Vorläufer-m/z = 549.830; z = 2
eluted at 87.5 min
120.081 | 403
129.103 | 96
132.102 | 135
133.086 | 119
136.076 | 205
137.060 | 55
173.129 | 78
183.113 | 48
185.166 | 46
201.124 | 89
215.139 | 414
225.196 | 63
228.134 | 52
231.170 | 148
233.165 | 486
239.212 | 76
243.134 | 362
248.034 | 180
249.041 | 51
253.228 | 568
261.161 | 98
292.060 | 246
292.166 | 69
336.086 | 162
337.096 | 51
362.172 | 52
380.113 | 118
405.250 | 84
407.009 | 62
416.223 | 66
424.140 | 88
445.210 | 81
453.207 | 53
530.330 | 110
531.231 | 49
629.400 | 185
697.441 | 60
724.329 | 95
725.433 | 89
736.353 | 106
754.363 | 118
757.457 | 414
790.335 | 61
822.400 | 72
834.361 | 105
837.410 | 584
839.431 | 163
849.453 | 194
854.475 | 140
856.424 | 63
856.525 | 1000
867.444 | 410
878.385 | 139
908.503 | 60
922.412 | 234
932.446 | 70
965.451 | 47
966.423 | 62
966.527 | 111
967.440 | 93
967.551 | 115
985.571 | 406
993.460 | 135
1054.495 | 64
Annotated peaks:
132.102,y1+ +I
530.330,y4+ +REL
629.400,y5+ +V
757.457,y6+ +Q
856.525,y7+ +V
985.571,y8+ +E
243.134,b2+ +IE
725.433,b6+
854.475,b7+ +E
967.551,b8+ +L
215.139,a2+
697.441,a6+
First choice: IEVQVRELI (high)
Backbone bonds with an ion: 8 of 8
Source protein: Protein mono-ADP-ribosyltransferase PARP14 (PARP14, Q460N5)
Residues: 445-453
Protein's organism: Homo sapiens
Measured neutral mass: 1097.645 Da
Order not shown by the fragments: none

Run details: The sample under study is from Homo sapiens. Sample details: material: primary tumor tissue (large intestine); clinical group: mucinous adenocarcinoma; extract: HLA class I peptides (W6/32 immunoprecipitation). Enzyme: none (no digestion step). Instrument used: Orbitrap Ascend.